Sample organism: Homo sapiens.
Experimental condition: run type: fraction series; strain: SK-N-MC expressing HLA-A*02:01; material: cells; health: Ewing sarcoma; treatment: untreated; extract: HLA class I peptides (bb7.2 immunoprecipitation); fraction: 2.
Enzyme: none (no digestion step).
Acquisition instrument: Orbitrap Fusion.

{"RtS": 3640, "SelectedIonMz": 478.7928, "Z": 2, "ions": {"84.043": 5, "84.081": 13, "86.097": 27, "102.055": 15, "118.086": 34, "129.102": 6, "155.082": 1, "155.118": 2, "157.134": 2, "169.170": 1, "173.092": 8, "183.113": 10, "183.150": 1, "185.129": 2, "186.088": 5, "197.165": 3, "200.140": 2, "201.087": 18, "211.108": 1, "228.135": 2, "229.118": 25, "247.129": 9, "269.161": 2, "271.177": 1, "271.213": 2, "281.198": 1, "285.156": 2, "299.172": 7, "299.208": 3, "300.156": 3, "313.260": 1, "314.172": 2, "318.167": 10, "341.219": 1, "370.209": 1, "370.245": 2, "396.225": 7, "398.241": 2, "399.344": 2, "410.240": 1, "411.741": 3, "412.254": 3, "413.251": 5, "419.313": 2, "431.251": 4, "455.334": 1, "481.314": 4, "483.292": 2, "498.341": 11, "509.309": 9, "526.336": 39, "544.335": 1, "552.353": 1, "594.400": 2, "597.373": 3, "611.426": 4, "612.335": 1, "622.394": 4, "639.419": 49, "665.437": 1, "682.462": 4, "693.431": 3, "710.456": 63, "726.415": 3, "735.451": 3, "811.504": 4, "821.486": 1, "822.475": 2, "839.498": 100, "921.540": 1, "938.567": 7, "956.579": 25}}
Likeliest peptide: KVANIIAEV (98%)
Modifications: none
Elemental formula: C43H77N11O13
Monoisotopic mass: 955.5702 Da
Share of listed intensity explained: 88%
Backbone bonds with an ion: 6 of 8
Protein's organism: Homo sapiens
Measured neutral mass: 955.571 Da
Stretches of unproven order: K1-A3
Ions assigned:
* 118.09 = y1
* 247.13 = y2
* 318.17 = y3
* 431.25 = y4
* 544.34 = y5
* 299.21 = b3
* 413.25 = b4
* 526.34 = b5
* 639.42 = b6
* 710.46 = b7
* 839.50 = b8
* 229.12 = y2-H2O
* 300.16 = y3-H2O
* 281.20 = b3-H2O
* 396.23 = b4-NH3
* 509.31 = b5-NH3
* 622.39 = b6-NH3
* 693.43 = b7-NH3
* 821.49 = b8-H2O
* 822.48 = b8-NH3
* 411.74 = b8-NH3^2+
* 271.21 = a3
* 498.34 = a5
* 611.43 = a6
* 682.46 = a7
* 811.50 = a8
* 956.58 = prec
* 157.13 = internal IA-CO
* 173.09 = internal AE-CO
* 185.13 = internal IA
* 186.09 = internal AN
* 200.14 = internal NI-CO
* 201.09 = internal AE
* 228.14 = internal NI
* 285.16 = internal VAN
* 299.17 = internal ANI
* 314.17 = internal IAE
* 341.22 = internal NII
* 398.24 = internal VANI
* 412.25 = internal ANII
* 84.08 = imm. K-NH3
* 86.10 = imm. L/I
* 102.06 = imm. E